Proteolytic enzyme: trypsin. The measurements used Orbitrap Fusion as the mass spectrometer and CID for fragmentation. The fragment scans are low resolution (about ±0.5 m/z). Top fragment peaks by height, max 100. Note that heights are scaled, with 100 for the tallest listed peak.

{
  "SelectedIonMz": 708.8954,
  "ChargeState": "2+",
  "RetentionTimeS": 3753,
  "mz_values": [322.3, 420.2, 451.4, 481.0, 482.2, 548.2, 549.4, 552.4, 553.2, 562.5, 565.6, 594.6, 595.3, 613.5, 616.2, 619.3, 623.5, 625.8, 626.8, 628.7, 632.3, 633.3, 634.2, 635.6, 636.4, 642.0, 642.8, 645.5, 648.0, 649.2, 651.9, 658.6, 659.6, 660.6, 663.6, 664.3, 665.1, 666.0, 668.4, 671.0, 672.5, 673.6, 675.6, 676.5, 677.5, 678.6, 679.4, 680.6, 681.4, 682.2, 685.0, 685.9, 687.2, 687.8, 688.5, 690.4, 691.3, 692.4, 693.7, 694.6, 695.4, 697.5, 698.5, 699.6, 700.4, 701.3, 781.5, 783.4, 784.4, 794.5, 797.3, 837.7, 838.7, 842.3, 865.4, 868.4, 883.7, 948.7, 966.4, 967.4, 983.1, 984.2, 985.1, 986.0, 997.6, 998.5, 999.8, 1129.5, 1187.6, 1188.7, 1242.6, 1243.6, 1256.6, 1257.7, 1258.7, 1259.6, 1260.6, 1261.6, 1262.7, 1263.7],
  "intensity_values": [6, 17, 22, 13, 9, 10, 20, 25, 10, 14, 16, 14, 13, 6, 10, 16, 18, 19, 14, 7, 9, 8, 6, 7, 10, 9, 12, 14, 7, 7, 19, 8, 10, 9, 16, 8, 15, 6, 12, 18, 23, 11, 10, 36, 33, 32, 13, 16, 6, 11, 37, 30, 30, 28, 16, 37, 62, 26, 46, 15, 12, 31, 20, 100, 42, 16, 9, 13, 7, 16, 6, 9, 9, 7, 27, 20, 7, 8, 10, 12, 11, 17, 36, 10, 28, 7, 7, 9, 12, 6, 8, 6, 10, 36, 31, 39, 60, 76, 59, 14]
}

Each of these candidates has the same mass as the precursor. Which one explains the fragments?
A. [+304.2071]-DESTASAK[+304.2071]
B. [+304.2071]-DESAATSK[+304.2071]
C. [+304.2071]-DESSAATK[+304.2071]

Option C. b and y ion matches: 9 for A, 8 for B and 13 for C.

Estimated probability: 99%
Fragment assignments: 451.4 y1; 552.4 y2; 623.5 y3; 781.5 y5; 868.4 y6; 997.6 y7; 420.2 b1; 549.4 b2; 636.4 b3; 794.5 b5; 865.4 b6; 966.4 b7; 699.6 prec-H2O 2+; 553.2 y2 iso1; 998.5 y7 iso1